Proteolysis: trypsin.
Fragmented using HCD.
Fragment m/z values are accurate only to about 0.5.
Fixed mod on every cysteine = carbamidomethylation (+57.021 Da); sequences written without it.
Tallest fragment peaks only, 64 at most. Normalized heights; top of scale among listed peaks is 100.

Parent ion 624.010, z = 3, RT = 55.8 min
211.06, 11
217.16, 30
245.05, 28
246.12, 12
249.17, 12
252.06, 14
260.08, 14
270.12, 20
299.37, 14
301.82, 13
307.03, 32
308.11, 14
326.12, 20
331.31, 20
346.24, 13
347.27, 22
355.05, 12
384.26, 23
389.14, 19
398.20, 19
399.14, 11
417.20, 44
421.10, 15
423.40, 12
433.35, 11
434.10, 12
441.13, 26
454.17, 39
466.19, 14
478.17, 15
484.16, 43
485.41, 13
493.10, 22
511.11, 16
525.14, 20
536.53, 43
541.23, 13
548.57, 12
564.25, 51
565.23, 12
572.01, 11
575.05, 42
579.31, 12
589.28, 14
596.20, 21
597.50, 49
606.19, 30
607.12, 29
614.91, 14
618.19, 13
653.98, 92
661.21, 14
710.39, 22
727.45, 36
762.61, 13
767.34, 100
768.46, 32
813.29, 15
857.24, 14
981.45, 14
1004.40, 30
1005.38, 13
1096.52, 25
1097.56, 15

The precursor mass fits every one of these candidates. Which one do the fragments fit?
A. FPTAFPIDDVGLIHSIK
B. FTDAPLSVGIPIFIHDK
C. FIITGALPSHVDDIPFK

It's A: FPTAFPIDDVGLIHSIK. Matches among the b and y ions: 22 for A, 2 for B and 3 for C.

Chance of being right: 0.99
Interpreted peaks:
m/z 217.16: a2
m/z 245.05: b2
m/z 260.08: y2
m/z 299.37: y5²⁺
m/z 346.24: b3
m/z 347.27: y3
m/z 384.26: y7²⁺
m/z 389.14: a4
m/z 417.20: b4
m/z 466.19: y4-H2O
m/z 484.16: y4
m/z 564.25: b5
m/z 565.23: b5 iso1
m/z 575.05: y16³⁺
m/z 579.31: y5-H2O
m/z 597.50: y5
m/z 618.19: prec-H2O³⁺
m/z 653.98: y12²⁺
m/z 661.21: b6
m/z 710.39: y6
m/z 727.45: y13²⁺
m/z 767.34: y7
m/z 768.46: y7 iso1
m/z 813.29: y15²⁺
m/z 981.45: y9
m/z 1004.40: b9
m/z 1005.38: b9 iso1
m/z 1096.52: y10
m/z 1097.56: y10 iso1